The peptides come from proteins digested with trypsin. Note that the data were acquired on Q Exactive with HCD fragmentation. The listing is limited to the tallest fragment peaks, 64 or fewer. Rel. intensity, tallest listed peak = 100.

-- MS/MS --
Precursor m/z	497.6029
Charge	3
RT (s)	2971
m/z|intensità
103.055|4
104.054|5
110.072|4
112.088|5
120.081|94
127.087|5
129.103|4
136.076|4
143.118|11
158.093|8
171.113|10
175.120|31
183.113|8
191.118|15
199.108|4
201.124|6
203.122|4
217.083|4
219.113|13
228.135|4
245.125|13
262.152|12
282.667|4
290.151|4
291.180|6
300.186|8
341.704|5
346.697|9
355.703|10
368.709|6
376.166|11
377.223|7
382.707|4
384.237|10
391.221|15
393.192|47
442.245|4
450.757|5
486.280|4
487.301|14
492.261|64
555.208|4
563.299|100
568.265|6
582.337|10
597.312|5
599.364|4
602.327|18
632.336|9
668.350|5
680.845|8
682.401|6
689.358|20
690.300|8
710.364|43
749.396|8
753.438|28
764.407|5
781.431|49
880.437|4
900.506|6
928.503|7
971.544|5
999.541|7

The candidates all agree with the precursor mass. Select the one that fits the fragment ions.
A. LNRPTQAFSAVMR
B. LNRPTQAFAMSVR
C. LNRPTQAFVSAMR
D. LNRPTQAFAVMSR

(D)
The matched b and y ions number 12 for A, 14 for B, 12 for C and 16 for D.

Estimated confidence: 99%
Fragment ions: imm M at 104.054, imm R-NH3 at 112.088, imm F at 120.081, int AV-CO at 143.118, y1-NH3 at 158.093, int AV at 171.113, y1 at 175.120, int AF-CO at 191.118, int PT at 199.108, int AF at 219.113, b2 at 228.135, y2-NH3 at 245.125, y2 at 262.152, b5-H2O²⁺ at 282.667, int AFA at 290.151, b6-H2O²⁺ at 346.697, b6²⁺ at 355.703, y3-NH3 at 376.166, b7-NH3²⁺ at 382.707, b3 at 384.237, b7²⁺ at 391.221, y3 at 393.192, y4 at 492.261, y5 at 563.299, b5 at 582.337, y11²⁺ at 632.336, y12-NH3²⁺ at 680.845, y12²⁺ at 689.358, y6 at 710.364, a7 at 753.438, b7-NH3 at 764.407, b7 at 781.431, a8 at 900.506, b8 at 928.503, a9 at 971.544, b9 at 999.541